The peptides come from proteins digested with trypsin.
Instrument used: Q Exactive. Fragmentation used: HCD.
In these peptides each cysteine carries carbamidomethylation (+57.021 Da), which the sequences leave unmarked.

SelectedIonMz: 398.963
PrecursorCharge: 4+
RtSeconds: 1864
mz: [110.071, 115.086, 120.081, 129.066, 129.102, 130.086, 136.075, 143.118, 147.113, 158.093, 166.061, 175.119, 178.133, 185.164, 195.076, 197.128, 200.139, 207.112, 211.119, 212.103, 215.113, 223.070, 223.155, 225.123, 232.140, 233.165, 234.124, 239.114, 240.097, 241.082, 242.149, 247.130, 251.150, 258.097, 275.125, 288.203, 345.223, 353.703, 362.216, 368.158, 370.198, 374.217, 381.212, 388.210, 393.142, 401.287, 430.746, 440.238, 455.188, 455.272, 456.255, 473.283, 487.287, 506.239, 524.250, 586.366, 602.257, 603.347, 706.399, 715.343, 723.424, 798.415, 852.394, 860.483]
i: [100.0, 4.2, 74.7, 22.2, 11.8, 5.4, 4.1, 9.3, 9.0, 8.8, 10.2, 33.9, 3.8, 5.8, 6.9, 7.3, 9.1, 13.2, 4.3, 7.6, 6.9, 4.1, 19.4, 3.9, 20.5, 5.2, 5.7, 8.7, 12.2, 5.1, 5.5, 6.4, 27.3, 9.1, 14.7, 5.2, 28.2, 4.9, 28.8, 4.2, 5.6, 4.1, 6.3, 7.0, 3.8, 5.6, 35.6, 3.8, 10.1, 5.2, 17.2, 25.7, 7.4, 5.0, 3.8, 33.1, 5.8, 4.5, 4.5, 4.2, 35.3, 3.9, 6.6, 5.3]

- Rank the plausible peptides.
  QQESFIHHIQIGR
Estimated confidence: 99%
Lower-ranked matches: none in contention

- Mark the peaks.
  H immonium = 110.071, F immonium = 120.081, y1-NH3 = 158.093, y1 = 175.119, y2-NH3 = 215.113, int(IH-CO) = 223.155, y2 = 232.140, b2-H2O = 239.114, b2-NH3 = 240.097, int(IQ) = 242.149, int(HH-CO) = 247.130, int(IH) = 251.150, int(HH) = 275.125, y3 = 345.223, y6-NH3^2+ = 353.703, y6^2+ = 362.216, b3-H2O = 368.158, y9^3+ = 374.217, int(IHH) = 388.210, y7^2+ = 430.746, b4-H2O = 455.188, y4-H2O = 455.272, y4-NH3 = 456.255, y4 = 473.283, y8^2+ = 487.287, y5 = 586.366, b5-H2O = 602.257, y6-NH3 = 706.399, b6-H2O = 715.343, y6 = 723.424, b7-H2O = 852.394, y7 = 860.483

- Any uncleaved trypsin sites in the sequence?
  None.

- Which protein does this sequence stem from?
  Uncharacterized metal-dependent hydrolase YcfH (ycfH, P0AFQ9), residues 109 to 121.

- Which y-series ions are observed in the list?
  y1, y2, y3, y4, y5, y6, y7, y8 and y9.